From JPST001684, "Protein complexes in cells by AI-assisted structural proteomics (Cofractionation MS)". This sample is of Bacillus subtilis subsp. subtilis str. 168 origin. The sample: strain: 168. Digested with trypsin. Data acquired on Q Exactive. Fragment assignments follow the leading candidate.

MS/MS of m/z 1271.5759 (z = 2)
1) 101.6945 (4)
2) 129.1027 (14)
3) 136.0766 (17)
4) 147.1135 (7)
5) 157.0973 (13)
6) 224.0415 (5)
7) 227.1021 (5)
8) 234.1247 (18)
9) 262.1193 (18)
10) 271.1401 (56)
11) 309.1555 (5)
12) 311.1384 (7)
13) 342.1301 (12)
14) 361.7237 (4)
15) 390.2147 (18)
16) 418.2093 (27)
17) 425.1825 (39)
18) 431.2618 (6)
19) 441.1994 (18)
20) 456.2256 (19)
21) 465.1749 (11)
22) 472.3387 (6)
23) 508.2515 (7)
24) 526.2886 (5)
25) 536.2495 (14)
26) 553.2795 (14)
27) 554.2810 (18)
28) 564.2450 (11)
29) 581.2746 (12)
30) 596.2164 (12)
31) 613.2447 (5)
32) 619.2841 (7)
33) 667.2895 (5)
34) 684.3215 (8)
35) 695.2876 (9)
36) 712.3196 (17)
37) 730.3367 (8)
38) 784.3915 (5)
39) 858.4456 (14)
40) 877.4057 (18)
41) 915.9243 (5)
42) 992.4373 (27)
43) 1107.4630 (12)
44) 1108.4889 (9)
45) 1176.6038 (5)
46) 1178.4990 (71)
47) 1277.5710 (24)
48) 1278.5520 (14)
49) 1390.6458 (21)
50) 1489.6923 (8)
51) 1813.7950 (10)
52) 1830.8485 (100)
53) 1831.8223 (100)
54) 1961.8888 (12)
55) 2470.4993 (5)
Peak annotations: [(147.11, "y1 +K"), (431.26, "y4 +ANV"), (730.34, "y7 +SN(-17.03)D"), (877.41, "y8 +F"), (992.44, "y9 +D"), (1107.46, "y10 +D"), (1178.50, "y11 +A"), (1277.57, "y12 +V"), (1390.65, "y13 +L"), (1830.85, "y17"), (915.92, "y17^2"), (1961.89, "y18 +M"), (157.10, "b2 +GV"), (271.14, "b3 +N"), (418.21, "b4 +F"), (581.27, "b5 +Y"), (712.32, "b6 +M"), (1813.80, "y17-17"), (564.25, "b5-17"), (695.29, "b6-17"), (129.10, "a2"), (390.21, "a4"), (553.28, "a5"), (684.32, "a6"), (227.10, "internal PE"), (234.12, "internal NF-28"), (262.12, "internal NF"), (311.14, "internal FY"), (342.13, "internal PED"), (425.18, "internal NFY"), (441.20, "internal PEDV"), (554.28, "internal PEDVL"), (136.08, "imm(Y)")]
Peptide call: GVNFYMPEDVLVADDFSN(-17.03)DANVK
Probability correct: 70%
Not ruled out: something unlisted, 30%
Precursor neutral mass: 2541.137 Da